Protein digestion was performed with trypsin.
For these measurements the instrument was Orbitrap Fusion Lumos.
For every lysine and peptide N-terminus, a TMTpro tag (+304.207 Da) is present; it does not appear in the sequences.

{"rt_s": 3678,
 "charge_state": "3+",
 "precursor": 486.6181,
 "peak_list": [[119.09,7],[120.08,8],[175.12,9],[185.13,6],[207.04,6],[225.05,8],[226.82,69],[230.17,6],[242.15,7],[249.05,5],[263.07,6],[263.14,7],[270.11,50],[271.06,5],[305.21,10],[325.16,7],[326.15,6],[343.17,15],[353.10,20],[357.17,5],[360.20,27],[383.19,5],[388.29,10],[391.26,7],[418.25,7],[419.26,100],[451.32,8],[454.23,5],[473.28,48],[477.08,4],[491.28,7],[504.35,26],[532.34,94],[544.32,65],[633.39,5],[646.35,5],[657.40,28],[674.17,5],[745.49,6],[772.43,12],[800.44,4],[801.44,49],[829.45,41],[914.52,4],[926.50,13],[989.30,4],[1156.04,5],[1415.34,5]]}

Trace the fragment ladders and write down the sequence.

In neutral form, the 3+ precursor at m/z 486.6181 has a mass of 1456.832 Da.

y-ion series, C-terminus onward, starting at 19.018 (water plus a proton):
y1 175.12: +156.10 = R
y3 360.20: +185.08 = a gap that fits A + N, or G + Q (order open)
y4 473.28: +113.08 = L/I
y5 544.32: +71.04 = A
y6 657.40: +113.08 = L/I
y7 772.43: +115.03 = D
y8 829.45: +57.02 = G
y9 926.50: +97.05 = P
Gap between the last y ion and the whole peptide (MH+): 531.34 = a gap that fits A + R, or L/I + N, or Q + V, after taking off the terminal +304.21 (order open)

Series: b; read from: N-terminus; start: a proton (1.007):
b1 419.26: +418.25 = N with the terminal +304.21
b2 532.34: +113.08 = L/I
b(n) 801.44: +269.10 = residues not identified by this step
b(n) 914.52: +113.08 = L/I

Putting the steps together: NLPGDLAL[gap 185.08]R. This is not a full sequence. L stands for leucine or isoleucine, which have the same mass.

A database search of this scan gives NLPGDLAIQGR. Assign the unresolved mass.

The gap of 185.08 is QG, calculated 185.080.
Whole peptide: calculated 1456.832 Da, measured 1456.832.

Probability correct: 99%
Matched peaks:
175.12 → y1
185.13 → LA internal
242.15 → IQ internal
270.11 → PGD internal
305.21 → intact tag
343.17 → y3-NH3
357.17 → GDLA internal
360.20 → y3
383.19 → LPGD internal
391.26 → a1
419.26 → b1
454.23 → PGDLA internal
473.28 → y4
504.35 → a2
532.34 → b2
544.32 → y5
657.40 → y6
772.43 → y7
801.44 → b5
829.45 → y8
914.52 → b6
926.50 → y9